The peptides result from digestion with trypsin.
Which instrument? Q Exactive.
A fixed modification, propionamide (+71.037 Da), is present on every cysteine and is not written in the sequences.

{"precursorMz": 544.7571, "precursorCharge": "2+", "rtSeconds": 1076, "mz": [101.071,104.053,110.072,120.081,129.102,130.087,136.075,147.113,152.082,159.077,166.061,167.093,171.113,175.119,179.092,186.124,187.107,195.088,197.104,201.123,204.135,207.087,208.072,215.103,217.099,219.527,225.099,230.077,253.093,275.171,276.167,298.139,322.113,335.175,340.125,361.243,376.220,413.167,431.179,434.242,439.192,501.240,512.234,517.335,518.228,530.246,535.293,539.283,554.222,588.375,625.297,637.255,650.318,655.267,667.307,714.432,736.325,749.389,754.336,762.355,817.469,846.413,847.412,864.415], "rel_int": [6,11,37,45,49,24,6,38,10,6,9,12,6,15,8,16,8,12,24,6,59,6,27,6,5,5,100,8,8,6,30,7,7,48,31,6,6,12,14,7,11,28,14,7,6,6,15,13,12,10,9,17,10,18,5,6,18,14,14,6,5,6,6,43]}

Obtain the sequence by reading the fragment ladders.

The precursor m/z of 544.7571 at charge 2+ translates to a neutral mass of 1087.500 Da.

y ions: C-terminus first, starting mass water plus a proton (19.018):
y1 147.113: +128.095 = K
y2 204.135: +57.022 = G
y3 335.175: +131.040 = M
y4 434.242: +99.067 = V
y5 535.293: +101.051 = T
y6 650.318: +115.025 = D
y7 749.389: +99.071 = V
y8 864.415: +115.026 = D
MH+ exceeds the last y ion by 224.09, corresponding to a gap that could be H + S

b series read N-terminus first; origin at a proton (1.007):
b2 225.099: +224.092 = a gap that could be H + S
b3 340.125: +115.026 = D
b4 439.192: +99.067 = V
b5 554.222: +115.030 = D
b6 655.267: +101.045 = T
b7 754.336: +99.069 = V
Between the last b ion and the whole peptide (MH+ - H2O): 316.16 = an open gap

Putting the steps together: {224.092}DVDTVMGK. This is not a full sequence.

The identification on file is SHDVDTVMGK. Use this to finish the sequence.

224.092 = SH (calculated 224.091)
Total: 1087.497 Da calculated, 1087.500 Da from the precursor.

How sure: 0.99
Fragment assignments:
ion	m/z
b2	225.099
y2	204.135
y1-H2O	129.102
y3	335.175
y8	864.415
y1	147.113
H immonium	110.072
b3	340.125
y9^2+	501.240
y1-NH3	130.087
a2	197.104
b7-H2O	736.325
b6	655.267
b6-H2O	637.255
y2-H2O	186.124
y5	535.293
b7	754.336
internal DVDT	431.179
y7	749.389
b5	554.222
M immonium	104.053
b4	439.192
y6	650.318
internal HD	253.093
y2-NH3	187.107
y4	434.242
b3-H2O	322.113
b2-H2O	207.087
internal TV	201.123
y8-H2O M+1	847.412
internal DV	215.103
y8-H2O	846.413